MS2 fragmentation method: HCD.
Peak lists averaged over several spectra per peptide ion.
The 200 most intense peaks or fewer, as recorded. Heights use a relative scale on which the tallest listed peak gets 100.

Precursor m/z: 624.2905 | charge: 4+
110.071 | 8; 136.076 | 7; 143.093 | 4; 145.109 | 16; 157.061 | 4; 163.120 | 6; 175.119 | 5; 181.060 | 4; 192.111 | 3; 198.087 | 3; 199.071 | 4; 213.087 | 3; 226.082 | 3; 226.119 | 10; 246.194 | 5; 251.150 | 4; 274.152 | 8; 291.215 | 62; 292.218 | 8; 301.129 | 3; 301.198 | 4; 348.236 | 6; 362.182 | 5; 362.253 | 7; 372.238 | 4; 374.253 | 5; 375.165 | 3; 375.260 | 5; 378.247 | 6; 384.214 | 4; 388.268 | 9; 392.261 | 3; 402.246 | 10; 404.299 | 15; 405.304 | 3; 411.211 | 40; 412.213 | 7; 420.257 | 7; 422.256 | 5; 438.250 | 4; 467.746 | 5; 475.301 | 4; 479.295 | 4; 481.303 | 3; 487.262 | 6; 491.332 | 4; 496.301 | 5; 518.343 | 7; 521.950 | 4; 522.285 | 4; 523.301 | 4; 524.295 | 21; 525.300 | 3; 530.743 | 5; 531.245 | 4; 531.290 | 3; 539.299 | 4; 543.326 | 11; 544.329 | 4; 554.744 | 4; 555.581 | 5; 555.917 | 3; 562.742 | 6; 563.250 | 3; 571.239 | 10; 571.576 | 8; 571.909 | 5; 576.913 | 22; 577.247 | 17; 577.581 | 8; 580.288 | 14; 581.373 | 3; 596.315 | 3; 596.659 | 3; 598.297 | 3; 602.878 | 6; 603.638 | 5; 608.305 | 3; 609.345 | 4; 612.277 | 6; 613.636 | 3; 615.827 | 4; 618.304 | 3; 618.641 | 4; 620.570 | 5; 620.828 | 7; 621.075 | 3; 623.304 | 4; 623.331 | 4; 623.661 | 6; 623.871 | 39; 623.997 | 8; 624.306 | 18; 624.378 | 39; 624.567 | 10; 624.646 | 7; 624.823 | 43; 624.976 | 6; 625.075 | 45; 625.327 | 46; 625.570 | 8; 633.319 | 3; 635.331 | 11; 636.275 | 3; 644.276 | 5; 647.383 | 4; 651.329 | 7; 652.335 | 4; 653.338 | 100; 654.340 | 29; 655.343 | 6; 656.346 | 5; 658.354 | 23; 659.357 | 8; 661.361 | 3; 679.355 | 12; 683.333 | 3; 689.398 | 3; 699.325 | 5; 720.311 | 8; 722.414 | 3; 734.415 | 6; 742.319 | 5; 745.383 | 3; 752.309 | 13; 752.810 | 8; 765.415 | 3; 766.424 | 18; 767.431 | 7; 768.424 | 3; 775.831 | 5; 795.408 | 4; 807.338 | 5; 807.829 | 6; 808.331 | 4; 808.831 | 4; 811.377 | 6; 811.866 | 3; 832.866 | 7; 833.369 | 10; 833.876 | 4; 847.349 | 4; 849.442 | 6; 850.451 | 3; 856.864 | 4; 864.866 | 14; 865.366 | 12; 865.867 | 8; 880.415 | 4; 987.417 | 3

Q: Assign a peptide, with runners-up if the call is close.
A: [iTRAQ4plex]-EHLEIPQSEYHC[Carbamidomethyl]QC[Carbamidomethyl]TM[Oxidation]K[iTRAQ4plex]
ID confidence: near certain

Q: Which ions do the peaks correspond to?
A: [(291.215, "y1+"), (438.250, "y2+"), (539.299, "y3+"), (699.325, "y4+"), (987.417, "y6+"), (562.742, "y7++"), (644.276, "y8++"), (752.309, "y10++"), (864.866, "y12++"), (576.913, "y12+++"), (274.152, "b1+"), (411.211, "b2+"), (524.295, "b3+"), (653.338, "b4+"), (766.424, "b5+"), (374.253, "y2-CH4SO+"), (475.301, "y3-CH4SO+"), (530.743, "y7-CH4SO++"), (612.277, "y8-CH4SO++"), (720.311, "y10-CH4SO++"), (807.338, "y11-H2O++"), (807.829, "y11-NH3++"), (832.866, "y12-CH4SO++"), (635.331, "b4-H2O+"), (487.262, "b7-H2O++"), (496.301, "a3+"), (226.119, "int PQ"), (251.150, "int HL"), (301.129, "int YH"), (742.319, "int PQSEYH"), (110.071, "immonium H"), (136.076, "immonium Y"), (145.109, "intact tag"), (292.218, "y1+ isotope"), (412.213, "b2+ isotope"), (525.300, "b3+ isotope"), (531.245, "y7-CH4SO++ isotope"), (563.250, "y7++ isotope"), (577.247, "y12+++ isotope"), (577.581, "y12+++ 2nd isotope"), (654.340, "b4+ isotope"), (655.343, "b4+ 2nd isotope"), (752.810, "y10++ isotope"), (767.431, "b5+ isotope"), (768.424, "b5+ 2nd isotope"), (808.331, "y11-NH3++ isotope"), (808.831, "y11-NH3++ 2nd isotope"), (833.369, "y12-CH4SO++ isotope"), (833.876, "y12-CH4SO++ 2nd isotope"), (865.366, "y12++ isotope"), (865.867, "y12++ 2nd isotope")]

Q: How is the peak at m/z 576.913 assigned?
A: m/z 576.913 = y12+++; the last 12 residues (PQSEYHCQCTMK), charge 3+.